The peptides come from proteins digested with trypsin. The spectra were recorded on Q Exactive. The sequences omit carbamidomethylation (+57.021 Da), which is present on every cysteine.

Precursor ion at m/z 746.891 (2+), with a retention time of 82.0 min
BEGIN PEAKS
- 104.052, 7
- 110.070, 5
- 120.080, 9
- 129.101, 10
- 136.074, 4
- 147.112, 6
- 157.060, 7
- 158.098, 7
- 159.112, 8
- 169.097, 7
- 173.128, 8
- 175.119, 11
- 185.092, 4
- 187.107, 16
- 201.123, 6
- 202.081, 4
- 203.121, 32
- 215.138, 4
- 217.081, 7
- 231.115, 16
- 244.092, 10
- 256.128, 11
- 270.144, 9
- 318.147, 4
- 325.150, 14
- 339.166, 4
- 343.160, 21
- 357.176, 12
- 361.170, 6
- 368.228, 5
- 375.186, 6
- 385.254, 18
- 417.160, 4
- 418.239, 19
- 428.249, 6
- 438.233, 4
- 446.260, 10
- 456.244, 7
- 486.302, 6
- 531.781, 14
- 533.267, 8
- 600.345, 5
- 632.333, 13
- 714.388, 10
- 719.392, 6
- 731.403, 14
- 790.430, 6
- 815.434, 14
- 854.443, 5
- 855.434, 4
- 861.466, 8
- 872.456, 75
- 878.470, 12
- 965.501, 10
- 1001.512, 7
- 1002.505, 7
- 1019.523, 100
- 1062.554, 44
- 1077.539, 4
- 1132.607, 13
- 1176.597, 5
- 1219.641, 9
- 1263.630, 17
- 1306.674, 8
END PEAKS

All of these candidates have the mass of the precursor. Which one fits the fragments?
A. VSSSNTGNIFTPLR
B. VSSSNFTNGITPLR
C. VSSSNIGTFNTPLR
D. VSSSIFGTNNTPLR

D; VSSSIFGTNNTPLR. Totals of matched b and y ions: 8 for A, 8 for B, 9 for C and 13 for D.

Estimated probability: 99%
Matched peaks: 120.08: Imm-F, 159.11: a2, 169.10: b2-H2O, 173.13: internal SI-CO, 175.12: y1, 187.11: b2, 201.12: internal SI, 256.13: b3-H2O, 343.16: b4-H2O, 361.17: b4, 368.23: y3-NH3, 375.19: internal SSSI, 385.25: y3, 456.24: b5-H2O, 486.30: y4, 600.35: y5, 714.39: y6, 815.43: y7, 854.44: y8-H2O, 855.43: y8-NH3, 872.46: y8, 1001.51: y9-H2O, 1002.51: y9-NH3, 1019.52: y9, 1132.61: y10, 1219.64: y11, 1306.67: y12